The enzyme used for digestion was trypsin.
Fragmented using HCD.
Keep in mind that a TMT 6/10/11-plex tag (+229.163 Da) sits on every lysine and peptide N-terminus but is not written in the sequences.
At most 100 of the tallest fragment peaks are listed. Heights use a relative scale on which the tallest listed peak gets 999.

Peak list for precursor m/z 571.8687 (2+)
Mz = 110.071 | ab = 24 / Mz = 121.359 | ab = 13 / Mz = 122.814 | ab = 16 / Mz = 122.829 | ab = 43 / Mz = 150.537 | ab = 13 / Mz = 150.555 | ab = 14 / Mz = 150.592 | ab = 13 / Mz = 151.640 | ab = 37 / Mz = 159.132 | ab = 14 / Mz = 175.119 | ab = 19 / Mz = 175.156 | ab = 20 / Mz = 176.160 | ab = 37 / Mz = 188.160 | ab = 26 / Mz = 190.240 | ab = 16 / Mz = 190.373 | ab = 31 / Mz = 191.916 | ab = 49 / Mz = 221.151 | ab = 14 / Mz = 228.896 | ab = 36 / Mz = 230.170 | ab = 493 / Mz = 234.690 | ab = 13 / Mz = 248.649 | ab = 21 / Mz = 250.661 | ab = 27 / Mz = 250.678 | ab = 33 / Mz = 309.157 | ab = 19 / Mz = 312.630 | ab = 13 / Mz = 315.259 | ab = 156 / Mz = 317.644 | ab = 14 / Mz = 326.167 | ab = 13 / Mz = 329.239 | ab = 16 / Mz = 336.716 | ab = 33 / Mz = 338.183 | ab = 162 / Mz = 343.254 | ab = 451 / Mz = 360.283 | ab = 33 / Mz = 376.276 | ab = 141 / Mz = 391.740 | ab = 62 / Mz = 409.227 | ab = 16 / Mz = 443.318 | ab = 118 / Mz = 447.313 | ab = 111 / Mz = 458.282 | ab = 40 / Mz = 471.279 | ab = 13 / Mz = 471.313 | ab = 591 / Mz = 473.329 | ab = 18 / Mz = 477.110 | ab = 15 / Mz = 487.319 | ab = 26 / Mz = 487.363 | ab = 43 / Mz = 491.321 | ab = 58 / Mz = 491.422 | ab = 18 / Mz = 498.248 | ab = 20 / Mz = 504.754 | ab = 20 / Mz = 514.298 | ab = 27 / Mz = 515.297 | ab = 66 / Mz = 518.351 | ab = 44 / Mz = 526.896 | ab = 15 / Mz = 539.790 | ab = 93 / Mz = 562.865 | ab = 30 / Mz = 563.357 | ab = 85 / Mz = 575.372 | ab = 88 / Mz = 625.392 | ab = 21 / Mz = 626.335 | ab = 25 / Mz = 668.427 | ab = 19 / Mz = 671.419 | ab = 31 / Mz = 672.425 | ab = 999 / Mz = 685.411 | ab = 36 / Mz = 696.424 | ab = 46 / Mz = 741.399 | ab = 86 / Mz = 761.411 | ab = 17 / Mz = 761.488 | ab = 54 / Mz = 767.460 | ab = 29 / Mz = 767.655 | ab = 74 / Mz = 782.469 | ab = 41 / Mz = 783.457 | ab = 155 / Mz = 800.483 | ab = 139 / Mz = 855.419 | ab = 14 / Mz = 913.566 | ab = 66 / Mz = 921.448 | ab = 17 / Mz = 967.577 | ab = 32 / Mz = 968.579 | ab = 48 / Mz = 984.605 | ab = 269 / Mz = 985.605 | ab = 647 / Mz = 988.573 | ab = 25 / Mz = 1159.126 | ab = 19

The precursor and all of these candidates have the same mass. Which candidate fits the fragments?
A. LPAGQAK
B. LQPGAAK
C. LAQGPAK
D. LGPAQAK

Candidate B, LQPGAAK. Series b and y, matched ions: 7 for A, 12 for B, 6 for C and 7 for D.

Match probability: 99%
Peak identities: 230.170 cleaved tag; 315.259 a1; 336.716 y5^2; 343.254 b1; 376.276 y1; 443.318 a2; 447.313 y2; 471.313 b2; 518.351 y3; 562.865 precursor-H2O^2; 563.357 precursor-NH3^2; 575.372 y4; 625.392 b4; 668.427 a5; 672.425 y5; 696.424 b5; 767.460 b6; 783.457 y6-NH3; 800.483 y6